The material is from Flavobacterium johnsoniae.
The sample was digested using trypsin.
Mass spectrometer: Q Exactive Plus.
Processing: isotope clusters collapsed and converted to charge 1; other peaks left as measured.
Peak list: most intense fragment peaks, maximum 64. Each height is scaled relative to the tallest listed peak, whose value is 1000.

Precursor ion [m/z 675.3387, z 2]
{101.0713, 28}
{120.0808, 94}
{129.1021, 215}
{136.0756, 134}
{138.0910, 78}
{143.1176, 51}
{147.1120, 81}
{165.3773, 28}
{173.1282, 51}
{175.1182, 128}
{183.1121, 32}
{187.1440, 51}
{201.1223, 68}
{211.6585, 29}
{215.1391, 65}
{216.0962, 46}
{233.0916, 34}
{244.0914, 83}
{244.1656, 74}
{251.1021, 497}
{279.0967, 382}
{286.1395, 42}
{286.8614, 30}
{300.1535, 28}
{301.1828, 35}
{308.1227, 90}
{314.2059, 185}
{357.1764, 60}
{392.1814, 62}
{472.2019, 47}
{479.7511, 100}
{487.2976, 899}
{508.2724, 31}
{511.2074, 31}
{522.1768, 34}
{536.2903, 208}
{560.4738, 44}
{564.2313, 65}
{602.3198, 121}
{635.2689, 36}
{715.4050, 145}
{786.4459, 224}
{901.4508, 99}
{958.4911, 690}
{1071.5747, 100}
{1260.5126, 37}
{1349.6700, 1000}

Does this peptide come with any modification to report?
Yes. Reportable: carbamidomethylation on D4.

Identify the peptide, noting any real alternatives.
DYID(cam)ALDPSKR
Chance of being right: 0.90
Other contenders: n/a

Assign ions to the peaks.
175.1182 [y1], 487.2976 [y4], 602.3198 [y5], 715.4050 [y6], 786.4459 [y7], 958.4911 [y8], 479.7511 [y8²⁺], 1071.5747 [y9], 536.2903 [y9²⁺], 279.0967 [b2], 392.1814 [b3], 564.2313 [b4], 635.2689 [b5], 251.1021 [a2], 1349.6700 [prec], 216.0962 [internal D(cam)A-CO], 244.0914 [internal D(cam)A], 286.1395 [internal ID(cam)], 300.1535 [internal ALD], 357.1764 [internal ID(cam)A], 472.2019 [internal D(cam)ALD], 136.0756 [immonium Y]

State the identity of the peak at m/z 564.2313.
The peak at m/z 564.2313 belongs to b4, i.e. the first 4 residues (DYID), charge 1+.

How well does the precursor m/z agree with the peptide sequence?
Computed m/z 675.3384, giving +0.4 ppm error.

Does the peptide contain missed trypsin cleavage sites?
Cleavage did not occur after K10; the total is 1.